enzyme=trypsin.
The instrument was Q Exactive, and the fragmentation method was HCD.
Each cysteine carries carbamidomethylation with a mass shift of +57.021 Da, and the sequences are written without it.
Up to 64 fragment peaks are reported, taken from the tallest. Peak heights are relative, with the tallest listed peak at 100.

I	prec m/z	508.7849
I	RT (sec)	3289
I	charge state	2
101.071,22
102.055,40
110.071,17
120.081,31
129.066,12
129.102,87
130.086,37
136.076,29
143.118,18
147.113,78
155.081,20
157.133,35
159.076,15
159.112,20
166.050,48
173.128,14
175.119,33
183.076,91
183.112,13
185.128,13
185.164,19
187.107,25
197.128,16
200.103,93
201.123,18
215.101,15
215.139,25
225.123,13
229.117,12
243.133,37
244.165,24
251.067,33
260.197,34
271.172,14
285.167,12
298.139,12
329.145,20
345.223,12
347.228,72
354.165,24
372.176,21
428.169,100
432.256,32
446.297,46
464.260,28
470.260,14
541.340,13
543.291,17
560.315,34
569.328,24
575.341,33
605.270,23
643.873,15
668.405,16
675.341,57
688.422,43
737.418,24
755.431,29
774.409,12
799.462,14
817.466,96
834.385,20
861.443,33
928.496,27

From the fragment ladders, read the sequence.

For the precursor at m/z 508.7849 in charge state 2+, the neutral mass is 1015.555 Da.

y ladder, starting at 19.018 for water plus a proton, read from the C-terminus:
y1 147.113: +128.095 = K
y2 260.197: +113.084 = L/I
y3 347.228: +87.031 = S
y4 446.297: +99.069 = V
y5 575.341: +129.044 = E
y6 688.422: +113.081 = L/I
y7 817.466: +129.044 = E
What is left from the last y ion to MH+: 199.10 = a gap consistent with A + Q

b series, N-terminal residue first, counted from a proton (1.007):
b2 200.103: +199.096 = a gap consistent with A + Q
b3 329.145: +129.042 = E

What the steps support is (199.096 Da)ELEVSLK; they leave the rest open. L is written for L/I.

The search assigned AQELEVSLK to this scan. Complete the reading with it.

The gap of 199.096 is AQ, calculated 199.096.
Peptide mass: 1015.555 Da (calculated).

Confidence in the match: 0.99
Annotation: immonium Q 101.071, immonium E 102.055, y1-H2O 129.102, y1-NH3 130.086, y1 147.113, b2-NH3 183.076, b2 200.103, y4-NH3++ 215.139, y2 260.197, b3 329.145, y3 347.228, int ELE-H2O 354.165, int ELE 372.176, y4 446.297, y8-H2O++ 464.260, y5 575.341, y6 688.422, y7-H2O 799.462, y7 817.466, y8-NH3 928.496